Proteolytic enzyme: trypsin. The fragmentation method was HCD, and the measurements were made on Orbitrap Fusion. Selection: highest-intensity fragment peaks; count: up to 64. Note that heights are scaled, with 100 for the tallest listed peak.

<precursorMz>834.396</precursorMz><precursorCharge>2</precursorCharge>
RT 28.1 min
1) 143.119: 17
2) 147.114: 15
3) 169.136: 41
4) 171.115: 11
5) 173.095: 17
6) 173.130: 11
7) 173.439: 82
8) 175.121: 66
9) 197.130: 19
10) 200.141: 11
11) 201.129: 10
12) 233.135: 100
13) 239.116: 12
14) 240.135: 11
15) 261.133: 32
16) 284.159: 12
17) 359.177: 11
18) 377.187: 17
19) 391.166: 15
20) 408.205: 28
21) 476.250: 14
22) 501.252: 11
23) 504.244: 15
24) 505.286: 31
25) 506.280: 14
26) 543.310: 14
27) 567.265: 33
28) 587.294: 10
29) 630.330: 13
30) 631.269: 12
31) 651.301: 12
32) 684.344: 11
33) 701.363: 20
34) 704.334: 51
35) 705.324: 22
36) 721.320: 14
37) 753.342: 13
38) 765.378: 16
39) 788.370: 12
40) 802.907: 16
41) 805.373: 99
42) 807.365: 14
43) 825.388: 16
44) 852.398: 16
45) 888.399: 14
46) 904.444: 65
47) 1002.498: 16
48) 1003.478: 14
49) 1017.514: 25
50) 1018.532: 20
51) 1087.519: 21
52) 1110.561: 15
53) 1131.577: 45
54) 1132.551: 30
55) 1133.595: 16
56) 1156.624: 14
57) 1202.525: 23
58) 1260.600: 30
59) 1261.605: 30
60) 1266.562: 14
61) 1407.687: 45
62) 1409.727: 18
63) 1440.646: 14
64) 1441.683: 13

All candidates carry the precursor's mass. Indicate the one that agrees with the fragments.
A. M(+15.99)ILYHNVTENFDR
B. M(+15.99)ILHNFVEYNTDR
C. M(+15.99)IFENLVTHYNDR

Option C.

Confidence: very high
Explained peaks: 175.121 is y1, 197.130 is b2-CH4SO, 233.135 is a2, 261.133 is b2, 391.166 is FEN internal, 408.205 is b3, 501.252 is VTHY internal, 567.265 is y4, 587.294 is b5-CH4SO, 651.301 is b5, 704.334 is y11++, 805.373 is y6, 825.388 is p-H2O++, 904.444 is y7, 1017.514 is y8, 1131.577 is y9, 1260.600 is y10, 1261.605 is y10 iso1, 1407.687 is y11